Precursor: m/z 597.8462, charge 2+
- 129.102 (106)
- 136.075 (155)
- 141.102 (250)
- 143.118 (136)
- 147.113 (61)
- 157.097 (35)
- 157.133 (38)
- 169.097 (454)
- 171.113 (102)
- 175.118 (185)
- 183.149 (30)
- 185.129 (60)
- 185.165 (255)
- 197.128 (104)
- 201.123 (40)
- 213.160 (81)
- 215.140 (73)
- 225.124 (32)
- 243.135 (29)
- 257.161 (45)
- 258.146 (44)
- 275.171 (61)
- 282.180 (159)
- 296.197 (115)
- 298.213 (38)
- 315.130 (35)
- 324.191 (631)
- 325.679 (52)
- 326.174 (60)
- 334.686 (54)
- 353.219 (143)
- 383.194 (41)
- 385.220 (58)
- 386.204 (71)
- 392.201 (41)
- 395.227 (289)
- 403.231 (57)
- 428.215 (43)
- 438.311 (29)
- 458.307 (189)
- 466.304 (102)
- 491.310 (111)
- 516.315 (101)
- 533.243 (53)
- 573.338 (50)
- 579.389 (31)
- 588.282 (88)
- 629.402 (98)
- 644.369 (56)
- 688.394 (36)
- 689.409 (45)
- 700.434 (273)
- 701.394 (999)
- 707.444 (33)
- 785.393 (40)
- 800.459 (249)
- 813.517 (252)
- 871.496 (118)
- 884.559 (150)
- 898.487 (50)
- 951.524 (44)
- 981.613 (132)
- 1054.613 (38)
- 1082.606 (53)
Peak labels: 175.118 y1; 458.307 y4; 573.338 y5; 644.369 y6; 701.394 y7; 800.459 y8; 871.496 y9; 225.124 b2; 324.191 b3; 395.227 b4; 257.161 y2-NH3; 197.128 a2; 296.197 a3; 315.130 int GADA
Candidate sequences:
* (-17.03)-QIVAVGADALVR: 99%
Elemental formula: C53H91N15O16 | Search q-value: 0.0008 | Residues the ladder does not order: Q1-I2, A9-V11

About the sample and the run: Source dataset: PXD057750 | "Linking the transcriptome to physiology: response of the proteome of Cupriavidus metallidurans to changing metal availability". This one is from Cupriavidus metallidurans CH34. Enzyme used for proteolysis: trypsin. MS2 spectra: HCD, acquired on Orbitrap Exploris 480.